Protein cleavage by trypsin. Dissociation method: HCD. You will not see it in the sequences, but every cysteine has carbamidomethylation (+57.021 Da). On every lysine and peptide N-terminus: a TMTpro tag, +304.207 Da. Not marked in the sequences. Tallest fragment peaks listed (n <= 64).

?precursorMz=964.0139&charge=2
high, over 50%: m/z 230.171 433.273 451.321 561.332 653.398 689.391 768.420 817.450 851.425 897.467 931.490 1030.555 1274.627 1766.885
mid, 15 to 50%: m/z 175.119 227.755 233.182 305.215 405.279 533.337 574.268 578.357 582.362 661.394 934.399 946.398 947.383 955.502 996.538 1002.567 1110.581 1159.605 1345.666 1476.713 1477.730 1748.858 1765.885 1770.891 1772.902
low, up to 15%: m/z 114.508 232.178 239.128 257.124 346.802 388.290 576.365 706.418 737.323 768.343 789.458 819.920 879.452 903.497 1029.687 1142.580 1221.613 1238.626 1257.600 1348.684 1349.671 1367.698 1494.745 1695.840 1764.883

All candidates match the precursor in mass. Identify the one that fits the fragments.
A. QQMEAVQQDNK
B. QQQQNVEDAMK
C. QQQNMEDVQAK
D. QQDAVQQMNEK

QQQQNVEDAMK, option B. Number of matched b and y ions: 5 for A, 19 for B, 7 for C and 5 for D.

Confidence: 99%
Annotation: y1+ 451.32 | y2+ 582.36 | y3+ 653.40 | y4+ 768.42 | y5+ 897.47 | y6+ 996.54 | y7+ 1110.58 | y8+ 1238.63 | y10+ 1494.75 | b1+ 433.27 | b2+ 561.33 | b3+ 689.39 | b4+ 817.45 | b5+ 931.49 | b6+ 1030.56 | b7+ 1159.61 | b8+ 1274.63 | b9+ 1345.67 | b10+ 1476.71 | y5-H2O+ 879.45 | y8-NH3+ 1221.61 | y9-H2O+ 1348.68 | y9-NH3+ 1349.67 | y10-NH3+ 1477.73 | b7-NH3+ 1142.58 | b8-NH3+ 1257.60 | a1+ 405.28 | a2+ 533.34 | a3+ 661.39 | a4+ 789.46 | a5+ 903.50 | a6+ 1002.57 | parent-NH3++ 955.50 | QQ internal 257.12 | whole tag 305.22